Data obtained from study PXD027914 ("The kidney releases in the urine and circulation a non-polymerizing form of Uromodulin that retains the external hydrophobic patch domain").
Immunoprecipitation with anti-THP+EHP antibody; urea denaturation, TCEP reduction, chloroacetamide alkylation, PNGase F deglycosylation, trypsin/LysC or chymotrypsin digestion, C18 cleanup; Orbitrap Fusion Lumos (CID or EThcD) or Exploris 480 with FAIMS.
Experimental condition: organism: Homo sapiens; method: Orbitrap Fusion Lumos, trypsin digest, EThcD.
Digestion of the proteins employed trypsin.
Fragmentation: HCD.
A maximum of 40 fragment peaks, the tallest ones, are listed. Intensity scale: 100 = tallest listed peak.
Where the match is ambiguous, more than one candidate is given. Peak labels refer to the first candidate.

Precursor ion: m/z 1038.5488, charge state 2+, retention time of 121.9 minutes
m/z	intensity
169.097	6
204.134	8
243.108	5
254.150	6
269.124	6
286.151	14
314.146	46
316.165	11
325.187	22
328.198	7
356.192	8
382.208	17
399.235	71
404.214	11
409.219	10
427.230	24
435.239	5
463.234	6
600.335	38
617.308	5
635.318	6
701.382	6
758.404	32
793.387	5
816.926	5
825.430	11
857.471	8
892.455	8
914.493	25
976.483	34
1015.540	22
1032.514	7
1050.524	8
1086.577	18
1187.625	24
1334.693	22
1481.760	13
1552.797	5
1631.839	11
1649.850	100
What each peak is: 1649.850 y17; 399.235 a6; 314.146 b5; 600.335 y6; 758.404 y8; 914.493 y10; 427.230 b6; 1187.625 y13; 1015.540 y11; 1334.693 y14; 1086.577 y12; 286.151 a5; 1481.760 y15; 1631.839 y17-H2O; 316.165 internal-PAF; 404.214 y4; 825.430 y17(2+); 409.219 b6-H2O; 857.471 y9; 204.134 y2; 463.234 internal-PAFF; 701.382 y7; 169.097 internal-PA; 635.318 internal-PAFFTA; 243.108 internal-GGAG; 1552.797 y16
Match: AGGAGIPAFFTATGVGTPVAEGK - 0.90
Elemental formula: C94H146N24O29
Explained intensity: 79%
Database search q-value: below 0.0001
Measured neutral mass: 2075.083 Da
Order not fixed by the main ion series: A1-G5, P18-V19, A20-E21, G22-K23